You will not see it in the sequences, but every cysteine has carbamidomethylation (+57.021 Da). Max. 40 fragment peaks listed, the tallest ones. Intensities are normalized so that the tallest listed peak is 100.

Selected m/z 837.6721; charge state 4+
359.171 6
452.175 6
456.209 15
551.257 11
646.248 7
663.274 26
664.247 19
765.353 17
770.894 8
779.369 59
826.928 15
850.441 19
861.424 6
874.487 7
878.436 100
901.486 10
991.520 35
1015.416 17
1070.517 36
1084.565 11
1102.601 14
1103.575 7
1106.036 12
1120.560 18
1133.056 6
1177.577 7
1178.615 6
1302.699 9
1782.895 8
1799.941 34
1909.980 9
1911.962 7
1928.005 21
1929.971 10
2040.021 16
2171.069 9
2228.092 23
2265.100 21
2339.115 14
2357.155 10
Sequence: none found

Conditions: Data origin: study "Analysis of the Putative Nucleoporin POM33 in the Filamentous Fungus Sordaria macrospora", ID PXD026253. This one is from Sordaria macrospora. Sample details: material: mycelium; medium: biomalt maize medium (BMM), liquid; time: 3 days growth; extract: anti-TagRFP-T pulldown, in-gel tryptic digest. Proteolysis was carried out with trypsin. Instrument = Q Exactive HF. Peaks come from MaxQuant's processed lists, in which most multiply charged fragments are given as 1+.